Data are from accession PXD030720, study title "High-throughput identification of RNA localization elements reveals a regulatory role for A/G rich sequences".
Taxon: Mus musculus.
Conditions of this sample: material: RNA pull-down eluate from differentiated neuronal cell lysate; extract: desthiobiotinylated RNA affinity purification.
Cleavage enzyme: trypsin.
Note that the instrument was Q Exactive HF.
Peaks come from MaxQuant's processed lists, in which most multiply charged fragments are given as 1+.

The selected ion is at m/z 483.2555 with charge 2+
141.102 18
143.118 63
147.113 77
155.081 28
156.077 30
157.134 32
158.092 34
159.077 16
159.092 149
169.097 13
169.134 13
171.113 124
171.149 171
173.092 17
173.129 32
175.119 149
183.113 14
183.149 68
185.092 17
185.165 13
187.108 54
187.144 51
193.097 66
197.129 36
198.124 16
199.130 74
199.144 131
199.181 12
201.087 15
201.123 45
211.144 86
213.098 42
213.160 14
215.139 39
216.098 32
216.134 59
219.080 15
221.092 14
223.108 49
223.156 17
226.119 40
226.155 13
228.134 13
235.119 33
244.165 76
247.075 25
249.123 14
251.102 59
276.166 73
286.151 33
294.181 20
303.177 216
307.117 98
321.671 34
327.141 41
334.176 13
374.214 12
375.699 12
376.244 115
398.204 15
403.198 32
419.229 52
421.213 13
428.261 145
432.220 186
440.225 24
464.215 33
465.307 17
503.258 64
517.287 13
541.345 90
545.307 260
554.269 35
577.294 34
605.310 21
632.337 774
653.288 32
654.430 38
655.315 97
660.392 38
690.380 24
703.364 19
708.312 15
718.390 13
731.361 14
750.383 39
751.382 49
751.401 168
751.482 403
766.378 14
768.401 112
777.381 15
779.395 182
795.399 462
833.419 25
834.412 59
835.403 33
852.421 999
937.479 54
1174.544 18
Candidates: {"LGYSLEQR": "99%"}
Elemental formula: C42H68N12O14 | Theoretical neutral mass: 964.4978 Da | Error: -1.4 ppm | Explained intensity: 49% | Bond coverage: 7 of 7 | Order not fixed by the main ion series: none
Fragment assignments: a2 (143.118); y1-17 (158.092); b2 (171.113); int(SL-28) (173.129); y1 (175.119); int(SL-18) (183.113); int(GY-28) (193.097); int(SL) (201.123); int(GY) (221.092); int(YS-28) (223.108); int(YS) (251.102); y2-17 (286.151); y2 (303.177); b3 (334.176); y6^2+ (398.204); b4-18 (403.198); y3 (432.220); y4 (545.307); y5 (632.337); y6-18 (777.381); y6 (795.399); y7-18 (834.412); y7 (852.421)